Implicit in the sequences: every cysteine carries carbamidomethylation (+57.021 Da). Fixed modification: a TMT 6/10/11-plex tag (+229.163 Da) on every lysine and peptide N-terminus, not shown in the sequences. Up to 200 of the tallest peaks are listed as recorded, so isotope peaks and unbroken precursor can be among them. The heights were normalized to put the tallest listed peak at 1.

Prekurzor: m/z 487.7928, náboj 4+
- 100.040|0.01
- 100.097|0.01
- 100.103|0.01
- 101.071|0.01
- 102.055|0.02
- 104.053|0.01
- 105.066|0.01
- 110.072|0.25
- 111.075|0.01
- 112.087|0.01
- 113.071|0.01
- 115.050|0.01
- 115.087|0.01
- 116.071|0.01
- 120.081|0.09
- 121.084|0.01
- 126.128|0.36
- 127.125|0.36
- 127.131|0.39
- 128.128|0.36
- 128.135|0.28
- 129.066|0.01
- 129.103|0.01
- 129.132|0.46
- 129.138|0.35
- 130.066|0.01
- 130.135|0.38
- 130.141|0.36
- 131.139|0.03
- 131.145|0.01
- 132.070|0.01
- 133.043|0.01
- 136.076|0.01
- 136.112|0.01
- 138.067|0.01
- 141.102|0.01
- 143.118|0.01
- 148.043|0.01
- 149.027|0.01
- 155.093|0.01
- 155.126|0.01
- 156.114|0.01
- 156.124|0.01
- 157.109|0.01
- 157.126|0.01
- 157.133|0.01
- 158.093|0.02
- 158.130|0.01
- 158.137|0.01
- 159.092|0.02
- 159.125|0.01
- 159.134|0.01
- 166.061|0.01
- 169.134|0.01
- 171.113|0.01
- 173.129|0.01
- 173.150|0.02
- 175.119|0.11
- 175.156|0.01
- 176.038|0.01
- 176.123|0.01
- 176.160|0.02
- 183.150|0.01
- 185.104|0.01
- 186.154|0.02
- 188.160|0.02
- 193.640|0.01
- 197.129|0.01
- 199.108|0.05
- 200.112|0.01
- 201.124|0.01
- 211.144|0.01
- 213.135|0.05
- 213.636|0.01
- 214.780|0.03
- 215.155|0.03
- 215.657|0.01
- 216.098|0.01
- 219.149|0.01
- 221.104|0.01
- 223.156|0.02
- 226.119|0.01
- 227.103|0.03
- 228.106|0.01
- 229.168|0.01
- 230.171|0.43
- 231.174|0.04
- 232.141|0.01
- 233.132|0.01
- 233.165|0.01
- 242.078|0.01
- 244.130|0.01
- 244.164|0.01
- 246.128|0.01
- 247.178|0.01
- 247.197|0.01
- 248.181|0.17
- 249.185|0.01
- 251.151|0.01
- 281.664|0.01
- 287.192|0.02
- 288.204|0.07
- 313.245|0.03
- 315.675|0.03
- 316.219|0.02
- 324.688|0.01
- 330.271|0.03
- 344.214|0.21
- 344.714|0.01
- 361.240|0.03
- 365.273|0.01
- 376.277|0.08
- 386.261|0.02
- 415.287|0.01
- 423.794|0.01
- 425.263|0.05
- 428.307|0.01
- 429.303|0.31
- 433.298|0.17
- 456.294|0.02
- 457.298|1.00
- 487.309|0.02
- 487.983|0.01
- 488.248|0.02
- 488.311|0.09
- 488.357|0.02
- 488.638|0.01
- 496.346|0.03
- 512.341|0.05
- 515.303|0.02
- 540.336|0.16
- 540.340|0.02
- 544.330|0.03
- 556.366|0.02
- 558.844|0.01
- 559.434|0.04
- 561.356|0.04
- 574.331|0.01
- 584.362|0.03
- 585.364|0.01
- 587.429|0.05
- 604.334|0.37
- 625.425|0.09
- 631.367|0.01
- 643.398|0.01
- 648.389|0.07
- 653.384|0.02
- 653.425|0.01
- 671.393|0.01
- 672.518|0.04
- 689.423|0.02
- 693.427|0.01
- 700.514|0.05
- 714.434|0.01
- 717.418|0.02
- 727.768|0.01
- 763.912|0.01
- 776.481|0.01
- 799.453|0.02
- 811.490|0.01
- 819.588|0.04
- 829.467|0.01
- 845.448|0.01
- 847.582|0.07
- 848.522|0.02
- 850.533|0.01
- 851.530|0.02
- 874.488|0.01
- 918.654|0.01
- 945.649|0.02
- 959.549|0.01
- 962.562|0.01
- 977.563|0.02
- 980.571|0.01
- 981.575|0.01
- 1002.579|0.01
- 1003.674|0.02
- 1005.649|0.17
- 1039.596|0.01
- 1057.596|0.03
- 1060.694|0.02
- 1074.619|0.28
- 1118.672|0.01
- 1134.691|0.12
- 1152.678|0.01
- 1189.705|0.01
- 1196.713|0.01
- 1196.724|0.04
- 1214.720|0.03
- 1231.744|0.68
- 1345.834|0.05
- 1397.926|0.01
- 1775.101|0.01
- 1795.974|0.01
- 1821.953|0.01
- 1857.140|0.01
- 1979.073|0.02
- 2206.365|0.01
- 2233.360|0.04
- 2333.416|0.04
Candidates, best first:
  GGIM(+15.99)LPEKSQGK [99%]
PTMs: oxidation on M4
Molecular formula: C77[13C]12H153N18[15N]3O24S
Protein's organism: Homo sapiens
Residues the ladder does not order: none
Fragment annotation: [(457.298, "b3"), (1231.744, "y7"), (129.132, "reporter ion"), (230.171, "whole tag"), (127.131, "reporter ion"), (130.135, "reporter ion"), (604.334, "b4"), (130.141, "reporter ion"), (128.128, "reporter ion"), (126.128, "reporter ion"), (127.125, "reporter ion"), (129.138, "reporter ion"), (429.303, "a3"), (128.135, "reporter ion"), (344.214, "b2"), (433.298, "y2"), (1005.649, "y5"), (540.336, "b4-CH4SO"), (1134.691, "y6"), (376.277, "y1"), (648.389, "y4"), (199.108, "internal PE-CO"), (231.174, "whole tag isotope"), (561.356, "y3"), (227.103, "internal PE"), (1214.720, "y7-NH3"), (584.362, "internal PEK"), (544.330, "y3-NH3"), (131.139, "reporter ion"), (487.309, "internal EK"), (799.453, "internal PEKSQ"), (717.418, "b5"), (689.423, "a5"), (287.192, "b1"), (316.219, "a2"), (102.055, "immonium E"), (558.844, "y6-H2O++"), (131.145, "reporter ion"), (671.393, "internal PEKS"), (101.071, "immonium Q"), (585.364, "internal PEK isotope"), (143.118, "internal GI-CO"), (200.112, "internal PE-CO isotope"), (631.367, "y4-NH3"), (228.106, "internal PE isotope"), (415.287, "y2-H2O"), (216.098, "internal SQ"), (171.113, "internal GI"), (183.150, "internal LP-CO"), (211.144, "internal LP"), (104.053, "immonium M")]

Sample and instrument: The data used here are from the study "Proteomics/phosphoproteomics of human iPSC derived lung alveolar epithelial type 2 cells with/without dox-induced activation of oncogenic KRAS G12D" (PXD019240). Organism of origin: Homo sapiens. Sample details: strain: iPSC line with NKX2-1 GFP and SFTPC tdTomato reporters; material: iPSC-derived alveolar epithelial type 2 cells; genotype: doxycycline-inducible KRAS G12D in AAVS1; extract: whole proteome; tmt mix: doxycycline vs vehicle. enzyme=trypsin. Instrument for these spectra: Q Exactive HF-X. These are deconvoluted peaks, so an ion of higher charge, the precursor included, can appear at its 1+ m/z.